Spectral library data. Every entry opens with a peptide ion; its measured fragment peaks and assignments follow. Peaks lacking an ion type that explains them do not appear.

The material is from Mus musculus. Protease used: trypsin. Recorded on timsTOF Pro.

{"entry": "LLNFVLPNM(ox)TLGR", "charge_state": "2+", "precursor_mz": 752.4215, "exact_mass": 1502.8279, "peaks": [[227.18, 2, "b2"], [341.22, 11, "b3"], [345.22, 1, "y3"], [360.23, 1, "internal-FVL"], [361.19, 11, "internal-NFV"], [375.20, 6, "internal-LNF"], [402.70, 2, "y7++"], [429.24, 4, "y4-NH3"], [446.27, 3, "y4"], [460.29, 11, "a4"], [474.27, 14, "internal-LNFV"], [488.29, 16, "b4"], [508.78, 1, "y9++"], [559.36, 12, "a5"], [570.33, 9, "b5-NH3"], [576.28, 1, "y5-NH3"], [587.36, 25, "b5"], [672.45, 3, "a6"], [683.41, 7, "b6-NH3"], [700.44, 10, "b6"], [707.35, 4, "y6"], [740.41, 26, "y7-CH4SO"], [743.91, 5, "prec-NH3++"], [787.38, 2, "y7-NH3"], [804.40, 100, "y7"], [853.49, 14, "y8-CH4SO"], [917.49, 54, "y8"], [952.56, 5, "y9-CH4SO"], [1016.56, 29, "y9"], [1163.63, 7, "y10"], [1213.67, 2, "y11-CH4SO"], [1277.68, 12, "y11"], [1390.76, 3, "y12"]]}
Confidence in the match: firm

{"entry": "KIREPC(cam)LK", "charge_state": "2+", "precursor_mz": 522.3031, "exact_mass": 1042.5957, "peaks": [[398.29, 9, "b3"], [420.23, 6, "y3"], [458.26, 9, "y7++"], [499.33, 9, "a4"], [513.30, 31, "prec-H2O++"], [517.28, 13, "y4"], [527.33, 23, "b4"], [624.38, 8, "b5"], [628.32, 13, "y5-H2O"], [756.41, 37, "a6"], [767.39, 11, "b6-NH3"], [784.41, 53, "b6"], [802.42, 24, "y6"], [869.50, 100, "a7"], [897.49, 52, "b7"], [915.51, 39, "y7"]]}
Confidence in the match: firm

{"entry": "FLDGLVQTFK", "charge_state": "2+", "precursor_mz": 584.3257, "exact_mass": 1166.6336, "peaks": [[233.17, 4, "a2"], [294.18, 3, "y2"], [395.23, 9, "y3"], [505.28, 5, "y4-H2O"], [506.26, 9, "y4-NH3"], [523.29, 20, "y4"], [546.29, 3, "b5"], [622.36, 16, "y5"], [735.44, 8, "y6"], [792.46, 32, "y7"], [890.47, 9, "y8-NH3"], [907.49, 100, "y8"], [1020.57, 19, "y9"]]}
Confidence in the match: firm

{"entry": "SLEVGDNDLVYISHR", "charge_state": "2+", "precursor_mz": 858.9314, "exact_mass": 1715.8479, "peaks": [[312.18, 8, "y2"], [330.17, 63, "b3"], [399.22, 64, "y3"], [429.23, 13, "b4"], [486.25, 9, "b5"], [512.29, 34, "y4"], [675.36, 100, "y5"], [694.35, 21, "y12++"], [774.43, 31, "y6"], [830.36, 18, "b8"], [887.51, 19, "y7"], [943.45, 32, "b9"], [1002.55, 18, "y8"], [1288.63, 79, "y11"], [1369.69, 19, "y12-H2O"], [1387.72, 9, "y12"], [1498.74, 33, "y13-H2O"], [1516.73, 59, "y13"]]}
Confidence in the match: firm